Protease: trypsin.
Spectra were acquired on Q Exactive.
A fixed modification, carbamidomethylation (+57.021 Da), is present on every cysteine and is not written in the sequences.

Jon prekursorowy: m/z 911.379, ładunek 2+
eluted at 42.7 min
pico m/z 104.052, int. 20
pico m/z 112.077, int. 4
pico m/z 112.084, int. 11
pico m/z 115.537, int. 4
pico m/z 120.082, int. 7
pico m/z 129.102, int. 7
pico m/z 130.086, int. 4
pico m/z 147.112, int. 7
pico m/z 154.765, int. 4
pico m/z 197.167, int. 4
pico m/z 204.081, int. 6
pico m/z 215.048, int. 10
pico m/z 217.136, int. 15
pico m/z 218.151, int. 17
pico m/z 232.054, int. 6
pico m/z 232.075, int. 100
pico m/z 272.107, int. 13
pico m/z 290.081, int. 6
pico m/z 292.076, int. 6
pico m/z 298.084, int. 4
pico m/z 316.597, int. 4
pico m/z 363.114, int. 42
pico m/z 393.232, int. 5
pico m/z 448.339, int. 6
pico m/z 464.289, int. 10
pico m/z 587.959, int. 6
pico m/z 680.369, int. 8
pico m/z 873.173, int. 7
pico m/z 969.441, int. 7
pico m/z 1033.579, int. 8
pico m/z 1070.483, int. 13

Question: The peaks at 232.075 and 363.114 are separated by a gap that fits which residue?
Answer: For a gap of 131.039, the match is methionine (M), with residue mass 131.040.

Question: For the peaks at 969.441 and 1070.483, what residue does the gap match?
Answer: The peaks are 101.042 apart, matching threonine (T) with residue mass 101.048.

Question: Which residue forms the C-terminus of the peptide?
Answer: Lysine, symbol K.

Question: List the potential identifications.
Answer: ACMIEM[+15.9949]TCETDFVAK, 0.98

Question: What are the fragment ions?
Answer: b2 (232.075); b3 (363.114); imm M (104.052); y2 (218.151); y9 (1070.483); y4 (464.289); y6 (680.369); y1-18 (129.102); y8 (969.441); imm F (120.082); y1 (147.112); a2 (204.081); internal CE (290.081); y1-17 (130.086)

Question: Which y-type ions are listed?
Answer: y1, y2, y4, y6, y8 and y9.

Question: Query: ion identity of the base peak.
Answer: The ion b2 accounts for m/z 232.075: the first 2 residues (AC), charge 1+.

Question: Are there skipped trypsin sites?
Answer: Zero.